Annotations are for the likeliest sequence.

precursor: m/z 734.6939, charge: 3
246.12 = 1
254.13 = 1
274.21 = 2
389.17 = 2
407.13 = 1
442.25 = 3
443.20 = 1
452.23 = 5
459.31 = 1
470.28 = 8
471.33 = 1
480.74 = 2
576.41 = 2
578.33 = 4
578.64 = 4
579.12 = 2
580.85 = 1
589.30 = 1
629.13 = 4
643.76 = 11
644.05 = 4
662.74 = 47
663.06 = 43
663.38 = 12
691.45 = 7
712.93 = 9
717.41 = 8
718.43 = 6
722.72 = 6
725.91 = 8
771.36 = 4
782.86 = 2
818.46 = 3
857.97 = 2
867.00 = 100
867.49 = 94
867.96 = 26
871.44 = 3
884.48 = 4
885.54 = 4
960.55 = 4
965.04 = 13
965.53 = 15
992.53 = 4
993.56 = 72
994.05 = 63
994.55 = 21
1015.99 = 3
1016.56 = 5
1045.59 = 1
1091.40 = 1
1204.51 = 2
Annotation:
* 818.46 = y14 2+
* 867.00 = y15 2+
* 578.64 = y15 3+
* 965.04 = y17 2+
* 643.76 = y17 3+
* 993.56 = y18 2+
* 662.74 = y18 3+
* 274.21 = b3
* 452.23 = b5-H2O
* 691.45 = b13-H2O 2+
* 442.25 = a5
* 470.28 = b5 or y4-H2O
Rank 1: SEGPVPAEQFRNSEGELEVK, 0.90
Modified residues: none
Chemical formula: C94H148N26O35
Monoisotopic mass: 2201.0600 Da
Backbone bonds with an ion: 4 of 19
Protein: 30S ribosomal protein S1 (BAE27_06585, A0A1E7YN56)
Protein positions: 53-72
Organism: Acidithiobacillus caldus
Neutral mass: 2201.060 Da

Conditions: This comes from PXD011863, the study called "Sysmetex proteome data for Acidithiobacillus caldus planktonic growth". Sample species: Acidithiobacillus caldus. Sample conditions: material: planktonic cells. Peptides were generated by digestion with trypsin. For these measurements the instrument was LTQ Orbitrap Elite. MS2 resolution: low (0.5 m/z tolerance).